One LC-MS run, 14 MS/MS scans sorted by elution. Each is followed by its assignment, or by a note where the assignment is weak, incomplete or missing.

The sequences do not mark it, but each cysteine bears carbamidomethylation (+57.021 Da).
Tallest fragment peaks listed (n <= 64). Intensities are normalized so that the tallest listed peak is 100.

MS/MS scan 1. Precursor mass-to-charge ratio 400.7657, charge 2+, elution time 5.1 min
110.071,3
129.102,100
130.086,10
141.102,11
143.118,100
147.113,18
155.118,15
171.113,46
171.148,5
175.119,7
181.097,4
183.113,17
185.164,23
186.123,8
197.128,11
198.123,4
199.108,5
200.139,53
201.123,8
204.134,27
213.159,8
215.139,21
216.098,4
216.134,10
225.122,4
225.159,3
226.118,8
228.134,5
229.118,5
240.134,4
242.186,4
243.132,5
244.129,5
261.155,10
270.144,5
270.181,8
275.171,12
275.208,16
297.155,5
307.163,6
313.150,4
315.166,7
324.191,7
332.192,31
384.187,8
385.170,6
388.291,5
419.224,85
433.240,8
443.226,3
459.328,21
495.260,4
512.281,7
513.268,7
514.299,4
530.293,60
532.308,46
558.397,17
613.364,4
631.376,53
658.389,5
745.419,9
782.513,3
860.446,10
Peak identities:
147.113: y1
275.208: y2
388.291: y3
459.328: y4
558.397: y5
243.132: b2
129.102: y1-H2O
130.086: y1-NH3
225.122: b2-H2O
324.191: b3-H2O
215.139: a2
Call: ELVALKK (tentative); alternatively ELVAIKK (speculative); alternatively EIVALKK (speculative)
Mass alone cannot separate the I and L versions.
Further peaks fit a co-eluting peptide: AVVISGAGK (2+), giving b2 171.113, y2 204.134, b3 270.181, y3 275.171, y4 332.192, y5 419.224, y6 532.308, y7 631.376

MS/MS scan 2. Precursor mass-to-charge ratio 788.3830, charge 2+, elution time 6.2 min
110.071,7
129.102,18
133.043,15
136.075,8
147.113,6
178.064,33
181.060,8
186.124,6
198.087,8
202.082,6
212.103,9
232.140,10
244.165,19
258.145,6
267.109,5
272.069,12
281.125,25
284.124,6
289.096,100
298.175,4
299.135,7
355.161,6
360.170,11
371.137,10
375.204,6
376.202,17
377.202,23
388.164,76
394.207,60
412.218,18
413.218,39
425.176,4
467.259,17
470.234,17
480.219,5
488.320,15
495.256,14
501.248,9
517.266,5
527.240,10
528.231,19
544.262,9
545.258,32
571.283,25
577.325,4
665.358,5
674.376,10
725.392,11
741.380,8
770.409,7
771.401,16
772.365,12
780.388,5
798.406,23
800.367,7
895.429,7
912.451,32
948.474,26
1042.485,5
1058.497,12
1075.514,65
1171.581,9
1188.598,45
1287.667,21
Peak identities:
147.113: y1
470.234: y4
571.283: y5
741.380: y7
798.406: y8
912.451: y9
1075.514: y10
1188.598: y11
1287.667: y12
289.096: b2
388.164: b3
501.248: b4
129.102: y1-H2O
258.145: y2-H2O
895.429: y9-NH3
1058.497: y10-NH3
1171.581: y11-NH3
272.069: b2-NH3
371.137: b3-NH3
133.043: a1
360.170: a3
267.109: internal HE
425.176: internal TGHE
110.071: immonium H
136.075: immonium Y
Call: CQVIYNGGITGHEK (firm)
Calculated mass: 1574.7511 Da
Precursor mass error: +0.2 ppm
Stretches of unproven order: C1-Q2, G8-I9, G11-E13

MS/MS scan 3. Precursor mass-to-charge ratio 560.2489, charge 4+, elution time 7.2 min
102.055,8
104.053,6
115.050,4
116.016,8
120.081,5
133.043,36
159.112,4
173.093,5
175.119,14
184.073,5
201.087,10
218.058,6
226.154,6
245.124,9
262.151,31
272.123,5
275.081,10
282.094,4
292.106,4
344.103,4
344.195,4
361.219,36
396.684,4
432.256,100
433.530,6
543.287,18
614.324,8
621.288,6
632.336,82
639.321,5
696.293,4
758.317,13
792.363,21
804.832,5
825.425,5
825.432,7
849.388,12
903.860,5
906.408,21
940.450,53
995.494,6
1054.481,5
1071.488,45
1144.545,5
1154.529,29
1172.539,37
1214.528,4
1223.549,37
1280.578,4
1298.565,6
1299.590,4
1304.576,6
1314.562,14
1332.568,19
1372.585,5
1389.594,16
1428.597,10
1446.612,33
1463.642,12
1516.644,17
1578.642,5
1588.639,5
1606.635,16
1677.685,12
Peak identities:
175.119: y1
262.151: y2
361.219: y3
432.256: y4
632.336: y6
792.363: y7
396.684: y7(2+)
849.388: y8
906.408: y9
226.154: b2
639.321: b5
825.425: b7
940.450: b8
1071.488: b9
1172.539: b10
1332.568: b11
1389.594: b12
1446.612: b13
1606.635: b14
1677.685: b15
903.860: b16(2+)
245.124: y2-NH3
344.195: y3-NH3
543.287: y5-H2O
614.324: y6-H2O
1154.529: b10-H2O
1314.562: b11-H2O
1428.597: b13-H2O
1588.639: b14-H2O
1144.545: a10
1304.576: a11
1578.642: a14
115.050: internal GG
173.093: internal AE-CO
201.087: internal AE
218.058: internal CG
272.123: internal AEA
275.081: internal CGG
102.055: immonium E
104.053: immonium M
120.081: immonium F
133.043: immonium C(cam)
Call: PKHEFSVDMTCGGCAEAVSR (firm)
Calculated mass: 2236.9664 Da
Precursor mass error: +0.1 ppm
Stretches of unproven order: P1-K2, H3-F5, S6-V7

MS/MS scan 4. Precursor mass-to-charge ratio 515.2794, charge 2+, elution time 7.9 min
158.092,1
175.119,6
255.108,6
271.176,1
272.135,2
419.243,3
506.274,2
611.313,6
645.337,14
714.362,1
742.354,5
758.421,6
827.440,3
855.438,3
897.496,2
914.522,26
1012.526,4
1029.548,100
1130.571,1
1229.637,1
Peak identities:
175.119: y1
419.243: y3
645.337: y5
758.421: y6
914.522: y7
272.135: b2
611.313: b5
742.354: b6
855.438: b7
158.092: y1-NH3
271.176: y2-NH3
897.496: y7-NH3
255.108: b2-NH3
714.362: a6
827.440: a7
506.274: p-H2O(2+)
1029.548: p
Call: DRLPEMLR (firm)
Calculated mass: 1028.5437 Da
Precursor mass error: +0.5 ppm
Stretches of unproven order: P4-E5

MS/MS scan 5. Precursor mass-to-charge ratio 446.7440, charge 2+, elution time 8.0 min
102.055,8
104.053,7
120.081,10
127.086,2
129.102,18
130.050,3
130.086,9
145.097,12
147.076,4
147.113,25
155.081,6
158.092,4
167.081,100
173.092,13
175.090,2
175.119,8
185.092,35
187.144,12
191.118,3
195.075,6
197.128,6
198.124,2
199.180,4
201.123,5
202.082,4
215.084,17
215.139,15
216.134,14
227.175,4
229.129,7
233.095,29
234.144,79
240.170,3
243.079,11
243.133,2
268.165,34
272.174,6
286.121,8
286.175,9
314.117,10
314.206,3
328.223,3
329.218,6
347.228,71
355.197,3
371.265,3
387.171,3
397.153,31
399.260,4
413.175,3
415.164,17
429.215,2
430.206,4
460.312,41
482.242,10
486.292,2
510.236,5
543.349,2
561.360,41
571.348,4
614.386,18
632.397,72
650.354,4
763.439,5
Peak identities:
147.113: y1
234.144: y2
347.228: y3
460.312: y4
561.360: y5
632.397: y6
763.439: y7
129.102: y1-H2O
130.086: y1-NH3
216.134: y2-H2O
329.218: y3-H2O
543.349: y5-H2O
614.386: y6-H2O
243.079: b2-H2O
314.117: b3-H2O
415.164: b4-H2O
102.055: a1
233.095: a2
145.097: internal AT-CO
155.081: internal AT-H2O
173.092: internal AT
187.144: internal TI-CO
197.128: internal TI-H2O
199.180: internal IL-CO
201.123: internal LS
215.139: internal TI
227.175: internal IL
268.165: internal ATI-H2O
286.175: internal ATI
314.206: internal ILS
328.223: internal TIL
399.260: internal ATIL
104.053: immonium M
Call: EMATILSK (firm)
Calculated mass: 891.4736 Da
Precursor mass error: -0.1 ppm
Stretches of unproven order: none

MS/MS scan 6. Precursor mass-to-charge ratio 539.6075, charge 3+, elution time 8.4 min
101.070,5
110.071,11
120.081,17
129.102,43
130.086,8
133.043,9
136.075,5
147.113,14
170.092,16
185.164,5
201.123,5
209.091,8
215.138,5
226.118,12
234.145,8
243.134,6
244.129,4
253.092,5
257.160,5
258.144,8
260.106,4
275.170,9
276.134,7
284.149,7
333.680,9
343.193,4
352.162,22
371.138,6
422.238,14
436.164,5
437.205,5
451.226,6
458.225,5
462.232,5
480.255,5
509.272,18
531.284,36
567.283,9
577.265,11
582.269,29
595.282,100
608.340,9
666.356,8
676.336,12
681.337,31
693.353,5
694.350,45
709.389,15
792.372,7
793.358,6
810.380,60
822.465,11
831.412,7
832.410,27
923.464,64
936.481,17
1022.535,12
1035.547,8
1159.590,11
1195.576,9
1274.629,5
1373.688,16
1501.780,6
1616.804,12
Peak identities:
147.113: y1
275.170: y2
422.238: y3
582.269: y4
681.337: y5
810.380: y6
923.464: y7
462.232: y7(2+)
1022.535: y8
1159.590: y9
1373.688: y11
1501.780: y12
244.129: b2
343.193: b3
458.225: b4
595.282: b5
694.350: b6
936.481: b8
1035.547: b9
1195.576: b10
129.102: y1-H2O
130.086: y1-NH3
257.160: y2-H2O
258.144: y2-NH3
792.372: y6-H2O
793.358: y6-NH3
226.118: b2-H2O
676.336: b6-H2O
509.272: b9-H2O(2+)
666.356: a6
1616.804: p
215.138: internal IE-CO
243.134: internal IE
253.092: internal DH
260.106: internal VC
276.134: internal FQ
352.162: internal VDH
436.164: internal CFQ
451.226: internal VDHV
480.255: internal KVDH
101.070: immonium Q
110.071: immonium H
120.081: immonium F
133.043: immonium C(cam)
Call: DKVDHVIEVCFQK (firm)
Calculated mass: 1615.8028 Da
Precursor mass error: -1.3 ppm
Stretches of unproven order: none

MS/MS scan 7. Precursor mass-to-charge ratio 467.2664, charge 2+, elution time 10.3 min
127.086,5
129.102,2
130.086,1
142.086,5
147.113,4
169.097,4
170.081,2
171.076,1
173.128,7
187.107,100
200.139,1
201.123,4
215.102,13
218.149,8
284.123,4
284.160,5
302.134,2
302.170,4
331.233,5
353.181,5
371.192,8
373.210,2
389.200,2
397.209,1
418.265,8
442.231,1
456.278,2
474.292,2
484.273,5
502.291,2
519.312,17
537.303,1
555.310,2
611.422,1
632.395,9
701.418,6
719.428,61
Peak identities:
147.113: y1
218.149: y2
331.233: y3
418.265: y4
519.312: y5
632.395: y6
719.428: y7
215.102: b2
302.134: b3
129.102: y1-H2O
130.086: y1-NH3
200.139: y2-H2O
201.123: y2-NH3
502.291: y5-NH3
701.418: y7-H2O
284.123: b3-H2O
397.209: b4-H2O
187.107: a2
284.160: internal SLT-H2O
302.170: internal SLT
373.210: internal TSLA
389.200: internal SLTS
Call: DVSLTSLAK (firm)
Calculated mass: 932.5179 Da
Precursor mass error: +0.4 ppm
Stretches of unproven order: D1-V2

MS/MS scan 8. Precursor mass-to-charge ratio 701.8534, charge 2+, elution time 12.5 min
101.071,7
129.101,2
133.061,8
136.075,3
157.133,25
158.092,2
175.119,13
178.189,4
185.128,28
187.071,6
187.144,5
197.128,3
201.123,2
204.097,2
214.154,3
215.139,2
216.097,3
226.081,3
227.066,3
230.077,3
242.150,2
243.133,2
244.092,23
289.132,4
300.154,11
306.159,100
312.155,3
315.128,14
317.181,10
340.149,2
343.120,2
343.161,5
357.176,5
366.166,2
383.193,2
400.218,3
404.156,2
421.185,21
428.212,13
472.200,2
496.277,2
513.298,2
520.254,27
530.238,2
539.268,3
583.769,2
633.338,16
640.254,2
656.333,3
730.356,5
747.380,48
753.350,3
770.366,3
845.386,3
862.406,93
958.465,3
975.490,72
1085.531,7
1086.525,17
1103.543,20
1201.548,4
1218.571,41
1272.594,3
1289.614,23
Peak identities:
175.119: y1
306.159: y2
421.185: y3
520.254: y4
633.338: y5
747.380: y6
862.406: y7
975.490: y8
1103.543: y9
1218.571: y10
1289.614: y11
185.128: b2
300.154: b3
428.212: b4
770.366: b7
158.092: y1-NH3
289.132: y2-NH3
404.156: y3-NH3
730.356: y6-NH3
845.386: y7-NH3
958.465: y8-NH3
1085.531: y9-H2O
1086.525: y9-NH3
1201.548: y10-NH3
1272.594: y11-NH3
157.133: a2
400.218: a4
187.071: internal AD
214.154: internal QL-CO
216.097: internal DQ-CO
230.077: internal DN
242.150: internal QL
244.092: internal DQ
315.128: internal ADQ
343.161: internal LDN
357.176: internal DQL
472.200: internal DQLD
101.071: immonium Q
Call: IADQLDNIVDMR (firm)
Calculated mass: 1401.6922 Da
Precursor mass error: +0.0 ppm
Stretches of unproven order: none

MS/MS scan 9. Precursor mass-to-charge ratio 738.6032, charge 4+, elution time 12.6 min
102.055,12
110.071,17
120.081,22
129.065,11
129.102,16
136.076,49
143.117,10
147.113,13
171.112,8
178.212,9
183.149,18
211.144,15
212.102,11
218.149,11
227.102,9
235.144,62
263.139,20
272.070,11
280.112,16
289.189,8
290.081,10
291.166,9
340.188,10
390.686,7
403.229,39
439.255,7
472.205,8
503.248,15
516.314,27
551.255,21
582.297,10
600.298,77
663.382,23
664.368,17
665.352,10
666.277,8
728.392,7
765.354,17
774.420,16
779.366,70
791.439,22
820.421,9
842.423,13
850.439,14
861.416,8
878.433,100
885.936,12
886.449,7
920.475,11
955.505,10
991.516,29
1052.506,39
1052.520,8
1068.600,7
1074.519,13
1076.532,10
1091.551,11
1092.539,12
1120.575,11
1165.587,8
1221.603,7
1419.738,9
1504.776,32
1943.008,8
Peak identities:
147.113: y1
291.166: y3
503.248: y5
600.298: y6
728.392: y7
1068.600: y10
820.421: y15(2+)
885.936: y16(2+)
1076.532: y20(2+)
263.139: b2
129.102: y1-H2O
1419.738: y13-H2O
235.144: a2
102.055: immonium E
110.071: immonium H
120.081: immonium F
136.076: immonium Y
Call: YVECFTGPNIMAMHTMLINKPPDSGK (good)
Calculated mass: 2950.3850 Da
Precursor mass error: -0.4 ppm
Stretches of unproven order: Y1-V2, E3-T6, G7-I10, A12-M16, L17-N19, P22-D23, S24-G25

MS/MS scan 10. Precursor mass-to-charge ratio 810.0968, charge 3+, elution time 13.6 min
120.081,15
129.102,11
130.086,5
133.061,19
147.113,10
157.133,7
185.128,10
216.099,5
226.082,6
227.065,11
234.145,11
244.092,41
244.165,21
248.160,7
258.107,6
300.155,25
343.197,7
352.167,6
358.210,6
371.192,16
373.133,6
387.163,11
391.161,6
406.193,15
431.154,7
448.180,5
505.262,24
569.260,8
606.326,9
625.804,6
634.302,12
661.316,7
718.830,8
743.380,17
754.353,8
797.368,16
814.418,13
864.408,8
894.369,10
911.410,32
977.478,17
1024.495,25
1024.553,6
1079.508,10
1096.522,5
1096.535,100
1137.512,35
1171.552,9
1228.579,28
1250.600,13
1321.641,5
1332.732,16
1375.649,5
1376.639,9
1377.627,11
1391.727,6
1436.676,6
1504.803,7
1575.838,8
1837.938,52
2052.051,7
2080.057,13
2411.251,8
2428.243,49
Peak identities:
147.113: y1
248.160: y2
1332.732: y12
387.163: b3
1096.535: b9
1391.727: b12
1504.803: b13
1575.838: b14
1837.938: b16
2080.057: b18
129.102: y1-H2O
130.086: y1-NH3
1079.508: b9-NH3
120.081: immonium F
Call: RDDLVERPDPVVLAFDIETTK (good)
Calculated mass: 2427.2646 Da
Precursor mass error: +1.7 ppm
Stretches of unproven order: R1-D3, L4-D9, P10-V12, F15-D16, I17-E18

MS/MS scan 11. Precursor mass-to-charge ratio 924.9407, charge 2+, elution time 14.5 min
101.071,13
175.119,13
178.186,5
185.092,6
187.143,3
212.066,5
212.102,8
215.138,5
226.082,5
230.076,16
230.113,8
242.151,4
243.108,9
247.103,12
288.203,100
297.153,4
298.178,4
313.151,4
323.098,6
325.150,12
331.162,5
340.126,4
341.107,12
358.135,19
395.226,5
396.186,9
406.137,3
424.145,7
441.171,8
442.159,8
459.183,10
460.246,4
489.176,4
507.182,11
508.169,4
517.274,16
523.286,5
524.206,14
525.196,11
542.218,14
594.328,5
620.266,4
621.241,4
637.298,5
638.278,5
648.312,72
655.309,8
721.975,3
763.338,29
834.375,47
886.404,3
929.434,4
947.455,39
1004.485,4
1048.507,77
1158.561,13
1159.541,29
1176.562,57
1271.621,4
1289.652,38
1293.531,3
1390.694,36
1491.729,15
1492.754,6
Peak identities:
175.119: y1
288.203: y2
460.246: y4
517.274: y5
648.312: y6
763.338: y7
834.375: y8
947.455: y9
1048.507: y10
1176.562: y11
1289.652: y12
1390.694: y13
1491.729: y14
230.076: b2
358.135: b3
459.183: b4
1158.561: y11-H2O
1159.541: y11-NH3
212.066: b2-H2O
340.126: b3-H2O
341.107: b3-NH3
441.171: b4-H2O
442.159: b4-NH3
542.218: b5-H2O
655.309: b6-H2O
187.143: internal TL-CO
212.102: internal QT-H2O
215.138: internal TL
230.113: internal QT
242.151: internal LQ
243.108: internal NQ
313.151: internal QTT-H2O
331.162: internal QTT
101.071: immonium Q
Call: DNQTTLQTLADMGGDLR (firm)
Calculated mass: 1847.8683 Da
Precursor mass error: -0.8 ppm
Stretches of unproven order: D1-N2, G14-D15

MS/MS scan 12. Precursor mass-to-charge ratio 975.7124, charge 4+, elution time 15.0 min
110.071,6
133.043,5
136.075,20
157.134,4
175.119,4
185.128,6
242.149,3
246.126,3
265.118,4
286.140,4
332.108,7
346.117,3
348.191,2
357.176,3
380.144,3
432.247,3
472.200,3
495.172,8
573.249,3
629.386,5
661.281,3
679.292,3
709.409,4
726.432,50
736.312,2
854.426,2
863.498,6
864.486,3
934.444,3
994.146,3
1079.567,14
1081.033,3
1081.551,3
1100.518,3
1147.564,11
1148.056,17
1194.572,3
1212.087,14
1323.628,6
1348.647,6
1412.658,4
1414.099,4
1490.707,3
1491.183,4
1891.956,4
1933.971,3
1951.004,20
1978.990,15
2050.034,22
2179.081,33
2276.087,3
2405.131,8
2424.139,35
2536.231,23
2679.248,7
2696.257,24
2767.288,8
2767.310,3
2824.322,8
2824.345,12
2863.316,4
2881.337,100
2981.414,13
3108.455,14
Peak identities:
175.119: y1
629.386: y5
726.432: y6
863.498: y7
432.247: y7(2+)
1079.567: y9
1194.572: y10
1323.628: y11
854.426: y14(2+)
1891.956: y16
1978.990: y17
2050.034: y18
2179.081: y19
1147.564: y20(2+)
1212.087: y21(2+)
2536.231: y22
2696.257: y23
1348.647: y23(2+)
2767.310: y24
2824.322: y25
1412.658: y25(2+)
2881.337: y26
1490.707: y27(2+)
994.146: y27(3+)
3108.455: y29
185.128: b2
348.191: b3
679.292: b6
709.409: y6-NH3
1081.033: y19-H2O(2+)
2276.087: y20-H2O
2405.131: y21-H2O
2679.248: y23-NH3
2863.316: y26-H2O
661.281: b6-H2O
157.134: a2
242.149: internal LGA
265.118: internal YT
286.140: internal DLG
332.108: internal TDD
346.117: internal GGAC
357.176: internal DLGA
380.144: internal YTD
495.172: internal YTDD
110.071: immonium H
133.043: immonium C(cam)
136.075: immonium Y
1148.056: y20(2+) M+1
Call: LAYTDDLGAVGGACLEDEASALRLDEDSEHPPMILR (firm)
Calculated mass: 3898.8353 Da
Precursor mass error: -3.8 ppm
Stretches of unproven order: L1-A2, T4-D6, G8-A9, A21-L22, R23-D25, S28-E29, P32-L35

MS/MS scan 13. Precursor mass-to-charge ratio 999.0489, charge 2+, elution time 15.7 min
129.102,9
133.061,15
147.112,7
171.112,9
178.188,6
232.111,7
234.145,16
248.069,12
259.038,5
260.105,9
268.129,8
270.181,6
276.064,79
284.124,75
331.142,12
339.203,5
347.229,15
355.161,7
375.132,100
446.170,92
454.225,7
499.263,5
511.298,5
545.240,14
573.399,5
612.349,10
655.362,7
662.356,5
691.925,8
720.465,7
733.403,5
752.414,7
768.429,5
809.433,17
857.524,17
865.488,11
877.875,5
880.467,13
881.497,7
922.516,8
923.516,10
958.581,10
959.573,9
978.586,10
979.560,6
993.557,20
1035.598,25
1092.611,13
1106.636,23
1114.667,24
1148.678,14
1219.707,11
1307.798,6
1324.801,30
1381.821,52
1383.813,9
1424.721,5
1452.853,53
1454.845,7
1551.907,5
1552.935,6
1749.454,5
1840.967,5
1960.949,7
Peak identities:
147.112: y1
234.145: y2
347.229: y3
573.399: y5
720.465: y6
857.524: y7
958.581: y8
1114.667: y10
1324.801: y12
1381.821: y13
1452.853: y14
1551.907: y15
276.064: b2
375.132: b3
446.170: b4
545.240: b5
129.102: y1-H2O
248.069: a2
171.112: internal VA
232.111: internal CV-CO
260.105: internal CV
270.181: internal VAV
331.142: internal CVA
339.203: internal AGPL
499.263: internal THFL
Call: DCVAVAGPLGVTHFLILSK (firm)
Calculated mass: 1996.0816 Da
Precursor mass error: +0.8 ppm
Stretches of unproven order: D1-C2, P8-L9, G10-V11

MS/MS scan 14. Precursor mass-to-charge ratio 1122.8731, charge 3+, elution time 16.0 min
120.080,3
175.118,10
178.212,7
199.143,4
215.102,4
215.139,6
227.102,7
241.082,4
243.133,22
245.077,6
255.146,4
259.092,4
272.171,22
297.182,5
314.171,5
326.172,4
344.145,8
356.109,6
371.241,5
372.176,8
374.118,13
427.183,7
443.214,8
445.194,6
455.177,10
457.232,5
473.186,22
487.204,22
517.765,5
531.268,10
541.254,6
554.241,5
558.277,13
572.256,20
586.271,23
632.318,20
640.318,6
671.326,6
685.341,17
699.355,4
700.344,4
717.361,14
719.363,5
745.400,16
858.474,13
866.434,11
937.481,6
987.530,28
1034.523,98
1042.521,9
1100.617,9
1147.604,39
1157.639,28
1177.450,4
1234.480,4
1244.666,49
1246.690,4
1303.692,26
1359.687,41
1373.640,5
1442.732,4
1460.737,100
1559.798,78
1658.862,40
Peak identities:
175.118: y1
719.363: y6
866.434: y7
937.481: y8
1034.523: y9
517.765: y9(2+)
1147.604: y10
1246.690: y11
1303.692: y12
717.361: b6
1042.521: b9
1373.640: b12
699.355: b6-H2O
700.344: b6-NH3
326.172: internal PEV
356.109: internal EED-H2O
374.118: internal EED
445.194: internal EVSE
120.080: immonium F
Call: KMELSQPEVSEDFEEDGLGVLPAFTSNLER (good)
Calculated mass: 3365.5973 Da
Precursor mass error: +0.0 ppm
Stretches of unproven order: K1-Q6, P7-V9, S10-D12, F13-L18, T25-E29

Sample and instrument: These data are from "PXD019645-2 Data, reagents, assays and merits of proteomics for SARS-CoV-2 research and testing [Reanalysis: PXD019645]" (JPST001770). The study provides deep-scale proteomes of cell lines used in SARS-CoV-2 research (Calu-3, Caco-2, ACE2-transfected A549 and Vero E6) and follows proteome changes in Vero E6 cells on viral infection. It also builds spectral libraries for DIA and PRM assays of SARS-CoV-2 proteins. Protein cleavage by trypsin. These spectra were measured on Orbitrap Fusion Lumos.